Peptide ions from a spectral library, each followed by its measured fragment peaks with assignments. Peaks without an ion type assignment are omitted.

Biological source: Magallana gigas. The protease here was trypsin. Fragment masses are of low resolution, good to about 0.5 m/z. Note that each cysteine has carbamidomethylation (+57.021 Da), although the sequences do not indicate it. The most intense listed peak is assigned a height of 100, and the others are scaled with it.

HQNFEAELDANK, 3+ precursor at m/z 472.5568
* 328.8: 62 = b(5)^2+
* 364.3: 64 = b(6)^2+
* 380.6: 53 = y(7)^2+
* 428.8: 100 = b(7)^2+
* 447.4: 82 = y(4)
* 485.4: 41 = b(8)^2+
* 527.2: 38 = b(4)
* 560.3: 89 = y(5)
* 656.3: 68 = b(5)
* 657.3: 26 = b(5) M+1
* 689.4: 42 = y(6)
* 727.4: 32 = b(6)
* 760.4: 51 = y(7)
* 856.4: 40 = b(7)
Chance of being right: 99%

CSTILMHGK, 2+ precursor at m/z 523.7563
* 204.2: 6 = y(2)
* 248.2: 9 = b(2)
* 331.2: 10 = b(3)-18
* 341.3: 11 = y(3)
* 349.2: 7 = b(3)
* 391.4: 22 = y(7)-18^2+
* 400.4: 4 = y(7)^2+
* 434.3: 4 = a(4)
* 444.3: 10 = b(4)-18
* 462.3: 6 = b(4)
* 472.3: 24 = y(4)
* 473.3: 6 = y(4) M+1
* 514.6: 100 = precursor-18^2+
* 585.3: 38 = y(5)
* 586.3: 10 = y(5) M+1
* 698.4: 17 = y(6)
* 699.4: 6 = y(6) M+1
* 799.5: 25 = y(7)
* 800.5: 11 = y(7) M+1
* 843.4: 10 = b(7)
* 844.5: 4 = b(7) M+1
* 886.5: 4 = y(8)
Chance of being right: 90%